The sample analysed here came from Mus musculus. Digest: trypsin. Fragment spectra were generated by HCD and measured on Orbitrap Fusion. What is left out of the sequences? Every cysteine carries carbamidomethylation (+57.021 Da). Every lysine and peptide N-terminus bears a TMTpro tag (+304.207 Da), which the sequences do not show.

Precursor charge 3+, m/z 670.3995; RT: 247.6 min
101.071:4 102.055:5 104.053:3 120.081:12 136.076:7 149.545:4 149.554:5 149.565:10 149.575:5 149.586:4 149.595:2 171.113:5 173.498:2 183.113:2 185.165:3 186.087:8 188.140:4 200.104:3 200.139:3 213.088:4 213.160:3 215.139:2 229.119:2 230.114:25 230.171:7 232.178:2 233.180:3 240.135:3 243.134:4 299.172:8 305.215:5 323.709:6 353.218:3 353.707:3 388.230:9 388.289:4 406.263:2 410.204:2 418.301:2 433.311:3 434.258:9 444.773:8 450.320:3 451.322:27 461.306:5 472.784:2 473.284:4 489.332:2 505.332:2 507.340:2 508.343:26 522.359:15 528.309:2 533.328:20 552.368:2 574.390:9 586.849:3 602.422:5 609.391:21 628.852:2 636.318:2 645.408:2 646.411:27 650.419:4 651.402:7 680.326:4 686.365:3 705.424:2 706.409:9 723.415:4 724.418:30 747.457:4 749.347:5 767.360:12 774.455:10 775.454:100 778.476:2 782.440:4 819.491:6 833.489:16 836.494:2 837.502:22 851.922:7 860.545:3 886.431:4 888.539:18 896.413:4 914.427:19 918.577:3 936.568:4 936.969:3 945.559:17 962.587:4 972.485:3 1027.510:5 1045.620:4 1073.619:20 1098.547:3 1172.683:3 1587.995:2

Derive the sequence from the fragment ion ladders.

Charge 3+ and m/z 670.3995 put the neutral mass of the precursor at 2008.177 Da.

y ladder, starting at 19.018 for water plus a proton, read from the C-terminus:
y1 451.322: +432.304 = K(+304.21)
y2 508.343: +57.021 = G
y3 609.391: +101.048 = T
y4 724.418: +115.027 = D
y5 837.502: +113.084 = L/I
y6 936.568: +99.066 = V
Delta mass, final y ion to intact peptide (MH+): 1072.62 = an unassigned stretch

The b ladder begins at 1.007 (a proton) and is read from the N-terminus:
b1 434.258: +433.251 = E with the terminal +304.21
b2 533.328: +99.070 = V
b3 646.411: +113.083 = L/I
b4 775.454: +129.043 = E
b5 888.539: +113.085 = L/I
b6 945.559: +57.020 = G
b7 1073.619: +128.060 = Q
b8 1172.683: +99.064 = V

So the match is EVLELGQVLDTGK, and its mass works out to 2008.170 Da. The ladders do not distinguish L from I.

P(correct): 99%
Ion assignments:
| m/z | ion |
|---|---|
| 775.45 | b4 |
| 724.42 | y4 |
| 451.32 | y1 |
| 646.41 | b3 |
| 508.34 | y2 |
| 837.50 | y5 |
| 609.39 | y3 |
| 1073.62 | b7 |
| 533.33 | b2 |
| 888.54 | b5 |
| 945.56 | b6 |
| 434.26 | b1 |
| 706.41 | y4-H2O |
| 186.09 | internal GQ |
| 299.17 | internal LGQ |
| 819.49 | y5-H2O |
| 102.06 | imm. E |
| 305.22 | intact tag |
| 171.11 | internal LG |
| 101.07 | imm. Q |
| 1045.62 | a7 |
| 243.13 | internal LE |
| 747.46 | a4 |
| 936.57 | y6 |
| 1172.68 | b8 |
| 353.71 | y4-H2O^2+ |
| 433.31 | y1-H2O |
| 185.17 | internal VL-CO |
| 860.55 | a5 |
| 213.16 | internal VL |
| 229.12 | internal LD |
| 505.33 | a2 |
| 406.26 | a1 |
| 215.14 | internal LE-CO |
Apparently also in the isolation window: EMDSFLAQMEAK, 3+, precursor 670.02. Ions: y2 522.36, y3 651.40, b3 680.33, b4 767.36, y4 782.44, b5 914.43, b6 1027.51, b7 1098.55